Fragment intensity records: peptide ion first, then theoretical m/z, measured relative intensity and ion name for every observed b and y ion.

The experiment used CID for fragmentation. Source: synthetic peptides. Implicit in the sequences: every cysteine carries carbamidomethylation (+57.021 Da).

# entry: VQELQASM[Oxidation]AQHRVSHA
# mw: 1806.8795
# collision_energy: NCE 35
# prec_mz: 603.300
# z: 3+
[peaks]
207.111 [1] (y4++)
227.114 [1] (y2)
228.134 [8] (b2)
285.161 [1] (y5++)
314.146 [1] (y3)
353.691 [1] (y6++)
357.177 [5] (b3)
413.214 [1] (y4)
417.720 [1] (y7++)
453.239 [1] (y8++)
470.261 [3] (b4)
526.756 [1] (y9++)
569.315 [1] (y5)
570.272 [7] (y10++)
598.320 [1] (b5)
669.820 [16] (y12++)
698.344 [1] (b12++)
706.374 [1] (y6)
726.362 [23] (y13++)
747.878 [1] (b13++)
756.389 [1] (b7)
790.884 [100] (y14++)
791.394 [100] (b14++)
834.433 [1] (y7)
854.913 [6] (y15++)
903.424 [1] (b8)
905.470 [1] (y8)
974.461 [1] (b9)
1052.505 [1] (y9)
1102.520 [1] (b10)
1139.537 [1] (y10)
1210.575 [1] (y11)
1239.579 [1] (b11)
END

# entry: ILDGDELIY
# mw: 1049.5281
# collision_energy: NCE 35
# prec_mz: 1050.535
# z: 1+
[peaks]
295.165 [1] (y2)
342.202 [1] (b3)
399.224 [2] (b4)
408.249 [1] (y3)
514.251 [6] (b5)
537.292 [1] (y4)
643.293 [30] (b6)
652.319 [1] (y5)
709.340 [1] (y6)
756.377 [78] (b7)
824.367 [11] (y7)
869.461 [100] (b8)
937.451 [1] (y8)
END

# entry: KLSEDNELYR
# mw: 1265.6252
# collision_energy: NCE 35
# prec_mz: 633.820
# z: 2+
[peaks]
242.186 [6] (b2)
287.148 [1] (b5++)
329.218 [2] (b3)
338.182 [6] (y2)
405.193 [1] (y6++)
408.690 [1] (b7++)
451.266 [12] (y3)
458.261 [3] (b4)
465.232 [1] (b8++)
469.714 [1] (y7++)
513.230 [1] (y8++)
569.772 [2] (y9++)
573.288 [16] (b5)
580.309 [4] (y4)
687.331 [1] (b6)
694.352 [36] (y5)
809.379 [22] (y6)
816.373 [7] (b7)
929.457 [5] (b8)
938.421 [15] (y7)
1025.453 [100] (y8)
1092.521 [6] (b9)
1138.537 [52] (y9)
END

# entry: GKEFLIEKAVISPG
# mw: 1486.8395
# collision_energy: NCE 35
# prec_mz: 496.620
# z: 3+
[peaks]
158.087 [1] (b3++)
173.092 [12] (y2)
186.124 [1] (b2)
260.124 [9] (y3)
288.163 [1] (b5++)
315.166 [1] (b3)
344.705 [1] (b6++)
373.208 [1] (y4)
400.729 [1] (y8++)
457.271 [1] (y9++)
462.235 [2] (b4)
472.277 [1] (y5)
473.274 [1] (b8++)
508.792 [1] (b9++)
513.813 [1] (y10++)
543.314 [1] (y6)
558.327 [3] (b10++)
575.319 [1] (b5)
587.348 [1] (y11++)
614.869 [44] (b11++)
658.385 [100] (b12++)
671.409 [1] (y7)
688.403 [3] (b6)
706.911 [1] (b13++)
715.916 [1] (y13++)
800.451 [1] (y8)
817.445 [1] (b7)
913.535 [1] (y9)
945.540 [1] (b8)
1016.578 [1] (b9)
1115.646 [1] (b10)
END

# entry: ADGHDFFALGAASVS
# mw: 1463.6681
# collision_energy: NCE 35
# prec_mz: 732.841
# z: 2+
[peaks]
244.093 [1] (b3)
292.150 [6] (y3)
363.187 [9] (y4)
381.152 [3] (b4)
395.661 [1] (b7++)
431.180 [2] (b8++)
434.225 [5] (y5)
487.722 [3] (b9++)
491.246 [29] (y6)
496.179 [20] (b5)
516.233 [7] (b10++)
551.751 [39] (b11++)
587.270 [38] (b12++)
604.330 [29] (y7)
611.299 [4] (y12++)
630.786 [46] (b13++)
639.809 [5] (y13++)
643.247 [15] (b6)
675.367 [23] (y8)
680.320 [100] (b14++)
697.323 [5] (y14++)
790.315 [31] (b7)
822.436 [7] (y9)
861.353 [37] (b8)
969.504 [2] (y10)
974.437 [84] (b9)
1031.458 [13] (b10)
1084.531 [3] (y11)
1102.495 [44] (b11)
1173.532 [46] (b12)
1221.590 [1] (y12)
1260.564 [18] (b13)
1278.611 [1] (y13)
1359.633 [1] (b14)
END

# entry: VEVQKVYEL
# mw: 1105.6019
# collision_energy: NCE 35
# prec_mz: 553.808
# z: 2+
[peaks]
229.118 [54] (b2)
261.145 [10] (y2)
326.189 [1] (y5++)
328.187 [15] (b3)
342.208 [1] (b6++)
390.219 [1] (y6++)
424.208 [26] (y3)
439.753 [34] (y7++)
456.245 [16] (b4)
488.261 [35] (b8++)
504.274 [3] (y8++)
523.276 [9] (y4)
584.340 [11] (b5)
651.371 [29] (y5)
683.409 [40] (b6)
779.430 [37] (y6)
846.472 [48] (b7)
878.498 [100] (y7)
975.515 [43] (b8)
1007.541 [4] (y8)
END

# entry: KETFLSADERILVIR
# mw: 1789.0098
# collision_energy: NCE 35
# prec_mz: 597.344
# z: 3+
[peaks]
175.119 [2] (y1)
180.100 [1] (b3++)
194.139 [1] (y3++)
250.681 [1] (y4++)
253.634 [1] (b4++)
258.145 [3] (b2)
288.203 [2] (y2)
307.223 [1] (y5++)
310.176 [1] (b5++)
353.692 [1] (b6++)
359.193 [2] (b3)
385.274 [16] (y6++)
387.271 [3] (y3)
389.211 [1] (b7++)
446.724 [1] (b8++)
500.355 [4] (y4)
506.261 [2] (b4)
507.309 [5] (y8++)
542.827 [4] (y9++)
586.343 [37] (y10++)
613.440 [6] (y5)
619.345 [3] (b5)
642.885 [14] (y11++)
702.380 [2] (b12++)
706.377 [2] (b6)
716.420 [19] (y12++)
751.914 [4] (b13++)
766.943 [82] (y13++)
769.541 [2] (y6)
777.414 [1] (b7)
808.456 [7] (b14++)
831.465 [100] (y14++)
892.441 [63] (b8)
898.583 [2] (y7)
1013.610 [1] (y8)
1021.484 [1] (b9)
1084.647 [1] (y9)
1171.679 [1] (y10)
1177.585 [1] (b10)
1284.763 [1] (y11)
1290.669 [1] (b11)
1403.753 [1] (b12)
1502.821 [1] (b13)
1532.880 [1] (y13)
END

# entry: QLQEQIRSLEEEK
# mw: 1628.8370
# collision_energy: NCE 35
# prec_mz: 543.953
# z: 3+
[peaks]
242.150 [4] (b2)
276.155 [17] (y2)
324.166 [1] (y5++)
367.682 [1] (y6++)
370.208 [1] (b3)
405.198 [3] (y3)
445.733 [47] (y7++)
448.751 [1] (b7++)
499.251 [1] (b4)
502.275 [33] (y8++)
534.241 [18] (y4)
548.809 [1] (b9++)
566.304 [38] (y9++)
613.330 [4] (b10++)
627.310 [1] (b5)
630.825 [100] (y10++)
647.325 [3] (y5)
677.852 [19] (b11++)
694.854 [55] (y11++)
734.357 [12] (y6)
740.394 [1] (b6)
742.373 [3] (b12++)
751.396 [3] (y12++)
890.458 [1] (y7)
896.495 [1] (b7)
983.527 [1] (b8)
1003.542 [1] (y8)
1096.611 [1] (b9)
1131.600 [1] (y9)
END

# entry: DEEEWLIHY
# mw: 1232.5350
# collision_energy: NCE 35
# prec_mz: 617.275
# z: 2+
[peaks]
182.081 [5] (y1)
245.077 [6] (b2)
273.158 [1] (y4++)
319.140 [7] (y2)
366.197 [5] (y5++)
374.119 [4] (b3)
432.224 [9] (y3)
495.240 [2] (y7++)
503.162 [9] (b4)
526.738 [100] (b8++)
545.308 [14] (y4)
689.241 [6] (b5)
731.388 [13] (y5)
802.325 [5] (b6)
860.430 [8] (y6)
915.409 [5] (b7)
989.473 [9] (y7)
1052.468 [16] (b8)
END

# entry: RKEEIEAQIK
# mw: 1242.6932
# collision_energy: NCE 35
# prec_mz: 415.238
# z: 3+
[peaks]
130.602 [10] (y2++)
143.105 [1] (b2++)
147.113 [11] (y1)
207.627 [1] (b3++)
260.197 [11] (y2)
272.148 [9] (b4++)
285.203 [14] (b2)
294.671 [1] (y5++)
351.213 [13] (y6++)
388.255 [6] (y3)
393.211 [8] (b6++)
414.246 [1] (b3)
428.730 [7] (b7++)
459.293 [67] (y4)
480.256 [1] (y8++)
492.759 [27] (b8++)
543.289 [30] (b4)
544.303 [9] (y9++)
549.301 [8] (b9++)
588.335 [100] (y5)
656.373 [10] (b5)
701.419 [16] (y6)
785.415 [3] (b6)
830.462 [2] (y7)
856.452 [2] (b7)
959.504 [1] (y8)
984.511 [6] (b8)
1087.599 [1] (y9)
END

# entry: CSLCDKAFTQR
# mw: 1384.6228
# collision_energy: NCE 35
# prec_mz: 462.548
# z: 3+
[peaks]
152.092 [1] (y2++)
175.119 [5] (y1)
202.616 [1] (y3++)
248.070 [10] (b2)
276.150 [6] (y4++)
303.178 [18] (y2)
311.669 [4] (y5++)
361.154 [8] (b3)
375.716 [11] (y6++)
382.657 [2] (b6++)
404.225 [45] (y3)
418.175 [10] (b7++)
433.230 [16] (y7++)
491.710 [6] (b8++)
513.245 [53] (y8++)
521.185 [5] (b4)
551.294 [35] (y4)
569.787 [100] (y9++)
606.263 [3] (b10++)
613.303 [34] (y10++)
622.331 [18] (y5)
636.212 [13] (b5)
750.426 [1] (y6)
764.307 [5] (b6)
835.344 [3] (b7)
865.453 [1] (y7)
982.412 [1] (b8)
1025.483 [1] (y8)
1083.460 [1] (b9)
END

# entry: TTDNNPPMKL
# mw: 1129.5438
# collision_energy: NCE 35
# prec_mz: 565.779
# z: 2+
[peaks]
203.103 [13] (b2)
260.197 [50] (y2)
293.175 [1] (y5++)
318.130 [3] (b3)
350.197 [1] (y6++)
391.237 [5] (y3)
407.218 [1] (y7++)
432.173 [7] (b4)
464.731 [4] (y8++)
488.290 [29] (y4)
500.232 [13] (b9++)
515.255 [11] (y9++)
546.215 [72] (b5)
585.343 [100] (y5)
643.268 [9] (b6)
699.386 [12] (y6)
740.321 [3] (b7)
813.429 [11] (y7)
871.361 [58] (b8)
928.456 [59] (y8)
999.456 [6] (b9)
1029.503 [2] (y9)
END

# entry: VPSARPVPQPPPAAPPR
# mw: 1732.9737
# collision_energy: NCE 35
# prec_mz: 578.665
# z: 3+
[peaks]
175.119 [1] (y1)
185.116 [1] (y3++)
197.128 [2] (b2)
256.153 [1] (y5++)
272.172 [1] (y2)
284.160 [1] (b3)
304.679 [6] (y6++)
353.206 [8] (y7++)
355.198 [1] (b4)
369.224 [2] (y3)
401.732 [100] (y8++)
402.740 [5] (b8++)
440.262 [2] (y4)
465.761 [2] (y9++)
466.769 [27] (b9++)
511.299 [2] (y5)
514.288 [8] (y10++)
515.296 [12] (b10++)
563.822 [8] (y11++)
608.352 [11] (y6)
612.348 [1] (y12++)
647.867 [1] (b13++)
683.385 [2] (b14++)
690.399 [1] (y13++)
705.404 [16] (y7)
707.420 [7] (b7)
725.917 [1] (y14++)
731.912 [1] (b15++)
769.434 [12] (y15++)
780.438 [1] (b16++)
802.457 [15] (y8)
804.473 [2] (b8)
817.960 [4] (y16++)
930.516 [1] (y9)
932.531 [36] (b9)
1027.568 [1] (y10)
1029.584 [1] (b10)
1365.764 [1] (b14)
END